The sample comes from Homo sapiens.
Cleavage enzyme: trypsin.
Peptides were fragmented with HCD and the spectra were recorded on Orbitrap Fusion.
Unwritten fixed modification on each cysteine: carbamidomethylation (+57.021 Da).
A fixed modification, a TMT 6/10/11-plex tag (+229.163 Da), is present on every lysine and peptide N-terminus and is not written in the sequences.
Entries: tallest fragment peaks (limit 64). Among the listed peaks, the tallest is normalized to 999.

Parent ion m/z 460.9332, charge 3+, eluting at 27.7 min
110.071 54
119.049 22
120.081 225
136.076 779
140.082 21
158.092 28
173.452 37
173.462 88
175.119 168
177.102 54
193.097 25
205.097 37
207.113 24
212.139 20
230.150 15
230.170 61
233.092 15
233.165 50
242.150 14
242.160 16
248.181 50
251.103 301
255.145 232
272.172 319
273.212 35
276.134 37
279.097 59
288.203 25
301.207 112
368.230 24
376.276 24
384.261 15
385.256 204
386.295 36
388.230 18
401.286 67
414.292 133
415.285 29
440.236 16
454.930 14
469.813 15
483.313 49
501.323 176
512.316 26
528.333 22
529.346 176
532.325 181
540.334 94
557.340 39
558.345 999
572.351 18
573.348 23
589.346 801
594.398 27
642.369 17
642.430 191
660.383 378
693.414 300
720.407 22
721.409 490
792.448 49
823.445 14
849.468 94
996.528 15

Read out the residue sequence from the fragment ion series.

The 3+ precursor at m/z 460.9332 corresponds to a neutral mass of 1379.778 Da.

y ions read from the C-terminal end; the starting point is water plus a proton (19.018):
y1 175.119: +156.101 = R
y2 272.172: +97.053 = P
y3 385.256: +113.084 = L/I
y4 532.325: +147.069 = F
y5 589.346: +57.021 = G
y6 660.383: +71.037 = A
y7 823.445: +163.062 = Y
Intact peptide (MH+) less the final y ion: 557.34 = residues left unassigned

The b series is read from the N-terminus and starts from a proton (1.007):
b1 301.207: +300.200 = A with the terminal +229.16
b2 414.292: +113.085 = L/I
b3 501.323: +87.031 = S
b4 558.345: +57.022 = G
b5 721.409: +163.064 = Y
b6 792.448: +71.039 = A
b7 849.468: +57.020 = G
b8 996.528: +147.060 = F
Last b ion to MH+ minus water: 366.25 = residues left unassigned

The matching sequence is AISGYAGFIPR, which has a calculated mass of 1379.776 Da. The steps do not tell L from I, so the letters chosen there are not shown by the ladders.

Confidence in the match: 99%
Ions assigned: 558.345: b4, 589.346: y5, 136.076: imm. Y, 721.409: b5, 660.383: y6, 272.172: y2, 693.414: a5, 255.145: y2-NH3, 120.081: imm. F, 385.256: y3, 532.325: y4, 501.323: b3, 175.119: y1, 414.292: b2, 301.207: b1, 540.334: b4-H2O, 849.468: b7, 230.170: tag ion, 177.102: internal GF-CO, 483.313: b3-H2O, 792.448: b6, 276.134: internal AGF, 205.097: internal GF, 386.295: a2, 273.212: a1, 158.092: y1-NH3, 368.230: y3-NH3, 996.528: b8, 454.930: prec-H2O+++, 823.445: y7